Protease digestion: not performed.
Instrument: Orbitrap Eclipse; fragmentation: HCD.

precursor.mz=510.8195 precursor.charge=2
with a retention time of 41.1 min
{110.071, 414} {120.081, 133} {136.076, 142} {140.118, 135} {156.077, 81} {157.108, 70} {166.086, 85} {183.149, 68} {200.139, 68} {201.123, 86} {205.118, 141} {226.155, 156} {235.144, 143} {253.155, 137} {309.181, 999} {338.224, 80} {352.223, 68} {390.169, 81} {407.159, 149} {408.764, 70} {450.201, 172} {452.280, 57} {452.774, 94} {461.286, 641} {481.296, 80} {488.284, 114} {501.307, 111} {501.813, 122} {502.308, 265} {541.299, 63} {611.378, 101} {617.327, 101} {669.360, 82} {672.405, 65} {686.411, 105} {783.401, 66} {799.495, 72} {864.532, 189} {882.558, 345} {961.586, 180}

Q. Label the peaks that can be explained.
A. y2 205.118, b6++ 352.223, b7++ 408.764, b8++ 452.280, precursor-H2O++ 501.813, precursor-NH3++ 502.308, y6 611.378, b6-NH3 686.411, b7-NH3 799.495, y8 864.532

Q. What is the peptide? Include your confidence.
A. RPRPPVLSV (confident, 99%)

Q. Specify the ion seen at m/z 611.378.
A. The peak at m/z 611.378 comes from y6, that is, the last 6 residues (PPVLSV), charge 1+.

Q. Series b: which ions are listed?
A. b6, b7 and b8.

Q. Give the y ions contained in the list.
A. y2, y6 and y8.

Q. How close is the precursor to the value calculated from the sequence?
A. The error is +0.4 ppm relative to the theoretical m/z of 510.8193.